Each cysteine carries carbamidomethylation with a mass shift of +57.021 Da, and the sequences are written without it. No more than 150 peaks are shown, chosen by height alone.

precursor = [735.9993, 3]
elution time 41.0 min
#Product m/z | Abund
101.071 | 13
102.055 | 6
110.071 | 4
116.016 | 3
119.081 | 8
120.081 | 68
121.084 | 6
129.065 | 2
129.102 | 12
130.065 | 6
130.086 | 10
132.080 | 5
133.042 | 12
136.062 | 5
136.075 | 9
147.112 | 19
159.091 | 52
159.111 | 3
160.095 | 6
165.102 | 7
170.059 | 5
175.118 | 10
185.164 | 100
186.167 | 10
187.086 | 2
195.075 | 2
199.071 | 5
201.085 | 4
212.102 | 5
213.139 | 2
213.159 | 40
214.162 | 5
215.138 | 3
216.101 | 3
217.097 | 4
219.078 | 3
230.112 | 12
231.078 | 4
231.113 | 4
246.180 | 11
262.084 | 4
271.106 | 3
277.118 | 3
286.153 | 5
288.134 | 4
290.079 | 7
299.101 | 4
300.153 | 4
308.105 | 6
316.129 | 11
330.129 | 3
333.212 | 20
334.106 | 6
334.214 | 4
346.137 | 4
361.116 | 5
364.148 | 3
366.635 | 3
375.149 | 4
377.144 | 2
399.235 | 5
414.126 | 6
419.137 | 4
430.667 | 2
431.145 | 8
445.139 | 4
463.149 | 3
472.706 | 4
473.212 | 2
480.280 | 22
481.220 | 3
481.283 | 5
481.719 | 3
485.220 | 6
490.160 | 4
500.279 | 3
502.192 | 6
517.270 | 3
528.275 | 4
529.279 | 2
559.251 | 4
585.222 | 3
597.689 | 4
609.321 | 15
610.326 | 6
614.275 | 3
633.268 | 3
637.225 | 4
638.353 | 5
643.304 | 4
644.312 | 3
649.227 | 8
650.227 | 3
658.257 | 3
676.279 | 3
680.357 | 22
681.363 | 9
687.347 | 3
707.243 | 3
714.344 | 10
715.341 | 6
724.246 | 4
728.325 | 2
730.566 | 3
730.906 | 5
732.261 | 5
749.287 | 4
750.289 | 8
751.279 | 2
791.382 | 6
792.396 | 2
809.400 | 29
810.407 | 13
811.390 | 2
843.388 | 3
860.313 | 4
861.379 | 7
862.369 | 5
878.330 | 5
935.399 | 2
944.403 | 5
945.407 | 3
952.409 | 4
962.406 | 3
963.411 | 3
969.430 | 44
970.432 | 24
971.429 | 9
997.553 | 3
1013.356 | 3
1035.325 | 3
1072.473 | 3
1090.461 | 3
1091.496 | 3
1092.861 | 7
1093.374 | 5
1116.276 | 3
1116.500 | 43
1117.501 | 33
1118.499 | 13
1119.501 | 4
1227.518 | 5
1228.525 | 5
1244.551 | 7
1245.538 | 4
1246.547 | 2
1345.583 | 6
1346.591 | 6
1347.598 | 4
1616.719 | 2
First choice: LVWEDAM[+15.9949]TQFCEAEFSVK
Confidence in the match: high
Mods: oxidation on M7 | Error: +0.1 ppm | Explained intensity: 75% | Observed mass: 2204.976 Da | Order not fixed by the main ion series: L1-V2
Peaks accounted for: a2 = 185.164; imm. F = 120.081; imm. W = 159.091; y8 = 969.430; y9 = 1116.500; b2 = 213.159; y9 M+1 = 1117.501; y7 = 809.400; y8 M+1 = 970.432; y6 = 680.357; y4 = 480.280; y3 = 333.212; y1 = 147.112; y5 = 609.321; imm. Q = 101.071; y7 M+1 = 810.407; y9 M+2 = 1118.499; int. TQ = 230.112; y1-H2O = 129.102; imm. C(cam) = 133.042; int. WE = 316.129; y2 = 246.180; b6 = 714.344; a2 M+1 = 186.167; y1-NH3 = 130.086; y6 M+1 = 681.363; y8 M+2 = 971.429; b7 = 861.379; int. CE = 290.079; y10 = 1244.551; int. FC = 308.105; y5 M+1 = 610.326; y7-H2O = 791.382; y11 M+1 = 1346.591; y8 2+ = 485.220; imm. F M+1 = 121.084; y11 = 1345.583; int. DAM[+15.9949] = 334.106; b6 M+1 = 715.341; imm. E = 102.055; int. WEDA = 502.192; imm. W M+1 = 160.095; b2 M+1 = 214.162; int. CEA = 361.116; y10-NH3 M+1 = 1228.525; y4 M+1 = 481.283; int. TQ-H2O = 212.102; y10-NH3 = 1227.518; b3 = 399.235; int. VW = 286.153; b8-H2O = 944.403; int. TQ M+1 = 231.113; b5 = 643.304; y8-NH3 = 952.409; int. CE-CO = 262.084; int. EFS-H2O = 346.137; int. WE-CO = 288.134; int. CEAE = 490.160; y3 M+1 = 334.214; y11 M+2 = 1347.598; int. EA = 201.085; b4 = 528.275; y9 M+3 = 1119.501; int. EDAM[+15.9949] = 463.149; b8-H2O M+1 = 945.407; int. EF = 277.118; y10-NH3 2+ = 614.275; int. AM[+15.9949] = 219.078; int. EFS = 364.148; b9-H2O = 1072.473; int. EAE = 330.129; b5 M+1 = 644.312; int. M[+15.9949]TQ = 377.144; b4 M+1 = 529.279

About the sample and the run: Proteins were digested with trypsin. The peptides were measured on Q Exactive.